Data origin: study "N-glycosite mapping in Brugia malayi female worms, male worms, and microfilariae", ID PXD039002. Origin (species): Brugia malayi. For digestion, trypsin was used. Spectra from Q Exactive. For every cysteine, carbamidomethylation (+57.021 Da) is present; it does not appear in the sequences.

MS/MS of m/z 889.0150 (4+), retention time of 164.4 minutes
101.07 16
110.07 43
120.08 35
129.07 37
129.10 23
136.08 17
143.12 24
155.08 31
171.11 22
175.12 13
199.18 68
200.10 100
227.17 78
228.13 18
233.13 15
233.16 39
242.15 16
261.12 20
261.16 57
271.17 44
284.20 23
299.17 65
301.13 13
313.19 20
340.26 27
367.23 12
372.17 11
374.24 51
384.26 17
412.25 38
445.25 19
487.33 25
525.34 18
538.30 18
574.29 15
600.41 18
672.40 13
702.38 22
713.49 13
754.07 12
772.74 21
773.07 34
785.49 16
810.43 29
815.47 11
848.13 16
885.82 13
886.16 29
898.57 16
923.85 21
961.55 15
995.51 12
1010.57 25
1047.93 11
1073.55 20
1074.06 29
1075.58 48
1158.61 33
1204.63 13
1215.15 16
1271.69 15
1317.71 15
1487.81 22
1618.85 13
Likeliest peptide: GAAVILFLLILIGLGVAYHMGILEPYIKEAQAR
Estimated probability: 99%
Molecular formula: C169H274N40O41S
Calculated mass: 3552.0306 Da
Explained intensity: 89%
Bonds covered: 23 of 32
Measured neutral mass: 3552.031 Da
Order not fixed by the main ion series: G1-A2, G13-L14, G15-V16, A17-H19, G21-I22, P25-Y26, A30-A32
Fragment assignments: 175.12 -> y1; 445.25 -> y4; 574.29 -> y5; 702.38 -> y6; 815.47 -> y7; 1075.58 -> y9; 538.30 -> y9^2+; 1204.63 -> y10; 1317.71 -> y11; 1487.81 -> y13; 1618.85 -> y14; 995.51 -> y17^2+; 1073.55 -> y19^2+; 1158.61 -> y21^2+; 772.74 -> y21^3+; 1215.15 -> y22^2+; 810.43 -> y22^3+; 1271.69 -> y23^2+; 848.13 -> y23^3+; 885.82 -> y24^3+; 1047.93 -> y28^3+; 129.07 -> b2; 200.10 -> b3; 299.17 -> b4; 412.25 -> b5; 525.34 -> b6; 672.40 -> b7; 785.49 -> b8; 898.57 -> b9; 101.07 -> a2; 271.17 -> a4; 384.26 -> a5; 143.12 -> int. AV-CO; 171.11 -> int. AV; 199.18 -> int. IL-CO; 227.17 -> int. IL; 228.13 -> int. GLG; 233.13 -> int. PY-CO; 233.16 -> int. LF-CO; 242.15 -> int. AAV; 261.12 -> int. PY; 261.16 -> int. LF; 284.20 -> int. AVI; 301.13 -> int. YH; 340.26 -> int. LLI; 372.17 -> int. AYH; 374.24 -> int. ILF; 487.33 -> int. ILFL; 110.07 -> H immonium; 120.08 -> F immonium; 136.08 -> Y immonium; 773.07 -> y21^3+ isotope; 886.16 -> y24^3+ isotope; 1074.06 -> y19^2+ isotope